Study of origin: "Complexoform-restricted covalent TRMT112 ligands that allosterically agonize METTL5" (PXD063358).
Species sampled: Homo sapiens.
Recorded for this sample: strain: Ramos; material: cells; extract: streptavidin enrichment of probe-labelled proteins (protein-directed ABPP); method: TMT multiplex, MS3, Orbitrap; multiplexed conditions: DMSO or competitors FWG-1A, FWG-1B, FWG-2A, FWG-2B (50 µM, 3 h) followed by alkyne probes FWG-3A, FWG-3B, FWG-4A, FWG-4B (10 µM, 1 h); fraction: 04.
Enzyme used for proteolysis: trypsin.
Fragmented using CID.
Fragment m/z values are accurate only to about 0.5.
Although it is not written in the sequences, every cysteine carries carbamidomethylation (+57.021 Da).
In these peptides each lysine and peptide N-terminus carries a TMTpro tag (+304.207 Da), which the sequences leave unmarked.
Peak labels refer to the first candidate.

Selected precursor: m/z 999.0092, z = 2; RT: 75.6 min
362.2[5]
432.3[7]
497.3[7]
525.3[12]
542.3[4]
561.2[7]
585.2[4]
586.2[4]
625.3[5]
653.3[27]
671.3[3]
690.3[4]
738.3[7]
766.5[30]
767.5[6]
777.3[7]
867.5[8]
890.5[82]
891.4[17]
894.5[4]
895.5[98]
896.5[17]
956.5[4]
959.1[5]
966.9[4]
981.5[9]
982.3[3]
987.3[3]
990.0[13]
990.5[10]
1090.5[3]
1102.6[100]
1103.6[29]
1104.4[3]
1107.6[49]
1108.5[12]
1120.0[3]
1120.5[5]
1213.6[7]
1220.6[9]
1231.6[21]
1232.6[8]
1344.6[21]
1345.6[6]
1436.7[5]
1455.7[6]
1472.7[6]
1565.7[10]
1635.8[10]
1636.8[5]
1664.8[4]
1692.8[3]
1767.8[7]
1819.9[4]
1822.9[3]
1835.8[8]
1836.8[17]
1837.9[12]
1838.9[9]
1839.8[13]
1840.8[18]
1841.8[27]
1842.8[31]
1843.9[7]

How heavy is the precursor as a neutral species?
Computed: 1996.004 Da. Method: (m/z − 1.00728) × 2.

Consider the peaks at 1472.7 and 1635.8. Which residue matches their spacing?
A gap of 163.1 fits tyrosine (Y), residue mass 163.1.

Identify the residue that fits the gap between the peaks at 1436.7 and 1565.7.
Difference 129.0, in line with glutamate (E) (residue mass 129.0).

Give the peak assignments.
b1	362.2
y4	432.3
a2	497.3
b2	525.3
y5	561.2
a3	625.3
b3	653.3
y6	690.3
a4	738.3
b4	766.5
b4 13C	767.5
y7	777.3
a5	867.5
y8	890.5
y8 13C	891.4
b5	895.5
b5 13C	896.5
prec-H2O++	990.0
b7-NH3	1090.5
y10	1102.6
y10 13C	1103.6
b7	1107.6
b7 13C	1108.5
y11-H2O	1213.6
b8	1220.6
y11	1231.6
y11 13C	1232.6
y12	1344.6
y12 13C	1345.6
b10	1436.7
y13-NH3	1455.7
y13	1472.7
b11	1565.7
y14	1635.8
y14 13C	1636.8
b12	1664.8
b14	1822.9

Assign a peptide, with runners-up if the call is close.
GYQLEPDLSEEVSAR
Certainty: 0.99

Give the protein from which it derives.
Sentrin-specific protease 2 (SENP2, Q9HC62), residues 314 to 328.

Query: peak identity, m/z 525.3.
Ion b2 is the peak at m/z 525.3: the first 2 residues (GY), charge 1+.

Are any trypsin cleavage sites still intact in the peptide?
Zero missed sites.